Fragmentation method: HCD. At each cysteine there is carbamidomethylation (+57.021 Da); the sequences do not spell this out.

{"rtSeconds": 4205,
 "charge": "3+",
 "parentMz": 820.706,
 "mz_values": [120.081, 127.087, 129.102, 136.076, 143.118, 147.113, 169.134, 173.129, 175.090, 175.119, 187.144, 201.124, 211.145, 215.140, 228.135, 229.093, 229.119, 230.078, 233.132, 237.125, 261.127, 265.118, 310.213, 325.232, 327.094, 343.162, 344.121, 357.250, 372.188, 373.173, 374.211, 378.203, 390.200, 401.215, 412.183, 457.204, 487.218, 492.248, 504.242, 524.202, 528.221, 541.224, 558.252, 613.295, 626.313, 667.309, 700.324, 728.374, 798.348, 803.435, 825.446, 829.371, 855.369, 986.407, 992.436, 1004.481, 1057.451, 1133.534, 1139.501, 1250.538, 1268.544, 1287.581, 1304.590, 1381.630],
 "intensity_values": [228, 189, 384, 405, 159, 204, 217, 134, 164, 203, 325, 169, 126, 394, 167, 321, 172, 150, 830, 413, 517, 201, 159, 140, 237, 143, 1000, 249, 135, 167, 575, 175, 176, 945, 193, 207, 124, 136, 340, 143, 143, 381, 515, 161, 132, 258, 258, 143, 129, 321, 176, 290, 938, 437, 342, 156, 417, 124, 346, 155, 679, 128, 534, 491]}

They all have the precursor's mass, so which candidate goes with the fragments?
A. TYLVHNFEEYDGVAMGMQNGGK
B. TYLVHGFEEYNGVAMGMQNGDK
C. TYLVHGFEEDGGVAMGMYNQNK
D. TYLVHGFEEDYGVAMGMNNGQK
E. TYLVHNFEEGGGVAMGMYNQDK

Choose E, TYLVHNFEEGGGVAMGMYNQDK. Totals of matched b and y ions: 7 for A, 4 for B, 4 for C, 4 for D and 14 for E.

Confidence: 0.99
Explained peaks: 120.081 imm. F, 129.102 y(1)-18, 136.076 imm. Y, 147.113 y(1), 228.135 int. GVA, 237.125 a(2), 265.118 b(2), 372.188 y(3)-18, 373.173 y(3)-17, 378.203 b(3), 390.200 y(3), 487.218 y(4)-17, 504.242 y(4), 528.221 int. HNFE, 667.309 y(5), 728.374 b(6), 798.348 y(6), 855.369 y(7), 986.407 y(8), 1004.481 b(8), 1057.451 y(9), 1133.534 b(9), 1139.501 y(10)-17, 1287.581 b(12)-17, 1304.590 b(12)